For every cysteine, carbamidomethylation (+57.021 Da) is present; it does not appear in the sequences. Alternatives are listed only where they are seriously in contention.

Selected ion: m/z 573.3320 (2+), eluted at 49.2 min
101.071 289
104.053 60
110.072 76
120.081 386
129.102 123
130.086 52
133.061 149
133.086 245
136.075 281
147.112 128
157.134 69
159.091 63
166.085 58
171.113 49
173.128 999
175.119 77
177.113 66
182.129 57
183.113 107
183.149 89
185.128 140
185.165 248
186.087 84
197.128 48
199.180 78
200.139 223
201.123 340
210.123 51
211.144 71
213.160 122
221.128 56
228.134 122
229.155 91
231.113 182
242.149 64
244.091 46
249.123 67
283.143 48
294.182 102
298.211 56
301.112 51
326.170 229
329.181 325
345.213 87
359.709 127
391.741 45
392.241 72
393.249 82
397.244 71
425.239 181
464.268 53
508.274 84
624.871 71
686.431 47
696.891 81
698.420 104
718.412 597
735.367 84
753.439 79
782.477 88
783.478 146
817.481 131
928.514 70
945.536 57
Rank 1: SIQVPIDVFK
Confidence: 0.99
Other possibilities: nothing close
Bonds covered: 7 of 9
Source protein: At1g75300 (At1g75300, Q9FRM1)
Residues: 268-277
Measured neutral mass: 1144.649 Da
Fragment annotation: y1 = 147.112, y2 = 294.182, y3 = 393.249, y4 = 508.274, y6 = 718.412, y6++ = 359.709, y7 = 817.481, y8 = 945.536, b2 = 201.123, b3 = 329.181, y1-H2O = 129.102, y1-NH3 = 130.086, y8-NH3 = 928.514, y8-H2O++ = 464.268, b2-H2O = 183.113, a2 = 173.128, int. PI-CO = 183.149, int. VP = 197.128, int. QV-CO = 200.139, int. PI = 211.144, int. QV = 228.134, int. IQ = 242.149, int. PID = 326.170, int. VPID = 425.239, imm. Q = 101.071, imm. F = 120.081

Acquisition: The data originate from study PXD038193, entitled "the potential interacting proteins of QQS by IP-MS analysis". The biological material was derived from Arabidopsis thaliana. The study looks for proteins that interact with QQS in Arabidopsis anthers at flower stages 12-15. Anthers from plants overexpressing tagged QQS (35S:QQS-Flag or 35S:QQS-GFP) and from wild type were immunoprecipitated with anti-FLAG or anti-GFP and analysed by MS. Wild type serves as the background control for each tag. Conditions of this sample: material: anthers; time: flower stage 12-15; genotype: QQS overexpression (35S:QQS-Flag); extract: anti-FLAG immunoprecipitation. Enzyme: trypsin. Tandem mass spectra were obtained on LTQ by means of HCD fragmentation.